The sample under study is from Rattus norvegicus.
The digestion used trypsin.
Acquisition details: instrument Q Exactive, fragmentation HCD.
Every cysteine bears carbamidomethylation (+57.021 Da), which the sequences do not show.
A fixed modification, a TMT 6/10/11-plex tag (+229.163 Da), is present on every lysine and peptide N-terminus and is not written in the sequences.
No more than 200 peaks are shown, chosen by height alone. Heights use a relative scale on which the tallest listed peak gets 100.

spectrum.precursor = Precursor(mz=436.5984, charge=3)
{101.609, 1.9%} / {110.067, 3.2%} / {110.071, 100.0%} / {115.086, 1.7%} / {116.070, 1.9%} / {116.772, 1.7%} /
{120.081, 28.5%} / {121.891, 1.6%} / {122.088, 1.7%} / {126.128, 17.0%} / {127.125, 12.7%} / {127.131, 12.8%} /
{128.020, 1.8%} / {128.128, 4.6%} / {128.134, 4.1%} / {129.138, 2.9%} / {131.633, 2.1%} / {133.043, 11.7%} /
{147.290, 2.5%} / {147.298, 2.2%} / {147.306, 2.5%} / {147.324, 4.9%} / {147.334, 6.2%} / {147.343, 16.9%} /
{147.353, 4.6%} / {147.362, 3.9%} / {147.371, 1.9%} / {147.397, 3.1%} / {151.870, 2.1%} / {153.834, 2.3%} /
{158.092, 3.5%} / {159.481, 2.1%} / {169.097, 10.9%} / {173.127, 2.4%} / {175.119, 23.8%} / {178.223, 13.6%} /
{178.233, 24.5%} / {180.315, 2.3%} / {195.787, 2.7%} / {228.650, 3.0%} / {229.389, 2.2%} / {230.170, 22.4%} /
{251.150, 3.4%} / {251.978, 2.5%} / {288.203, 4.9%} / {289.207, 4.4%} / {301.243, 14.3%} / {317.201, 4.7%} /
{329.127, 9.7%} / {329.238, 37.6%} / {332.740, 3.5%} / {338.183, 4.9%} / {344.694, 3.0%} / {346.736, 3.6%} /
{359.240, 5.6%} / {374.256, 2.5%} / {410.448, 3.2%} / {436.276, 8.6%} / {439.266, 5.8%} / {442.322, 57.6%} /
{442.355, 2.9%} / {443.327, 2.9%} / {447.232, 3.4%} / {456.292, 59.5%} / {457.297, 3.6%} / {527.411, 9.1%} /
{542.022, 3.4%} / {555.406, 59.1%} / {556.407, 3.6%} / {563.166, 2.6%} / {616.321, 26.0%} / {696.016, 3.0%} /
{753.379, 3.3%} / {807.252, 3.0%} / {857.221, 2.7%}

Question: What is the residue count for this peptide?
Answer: Residue count: 9.

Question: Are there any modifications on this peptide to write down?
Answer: No, nothing to report.

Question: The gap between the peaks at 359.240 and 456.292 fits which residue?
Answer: The two peaks differ by 97.052; this matches proline (P), residue mass 97.053.

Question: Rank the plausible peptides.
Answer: {"VILHCPALR": "99%"}

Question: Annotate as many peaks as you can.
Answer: y1 at 175.119, y2 at 288.203, y3 at 359.240, y4 at 456.292, y4++ at 228.650, y5 at 616.321, y6 at 753.379, b1 at 329.238, b2 at 442.322, b3 at 555.406, b4++ at 346.736, y1-NH3 at 158.092, y4-NH3 at 439.266, a1 at 301.243, a3 at 527.411, int PA at 169.097, int LH at 251.150, int CPA at 329.127, imm(H) at 110.071, imm(C(cam)) at 133.043, cleaved tag at 230.170, reporter ion at 126.128, reporter ion at 127.125, reporter ion at 127.131, reporter ion at 128.128, reporter ion at 128.134, reporter ion at 129.138, b2 iso1 at 443.327, y4 iso1 at 457.297, b3 iso1 at 556.407

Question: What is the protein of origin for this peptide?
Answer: DALR anticodon-binding domain-containing protein 3 (Dalrd3, Q641Y9), residues 118 to 126.

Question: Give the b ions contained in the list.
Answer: b1, b2, b3 and b4.

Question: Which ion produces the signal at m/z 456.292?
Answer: Ion y4 is the peak at m/z 456.292: the last 4 residues (PALR), charge 1+.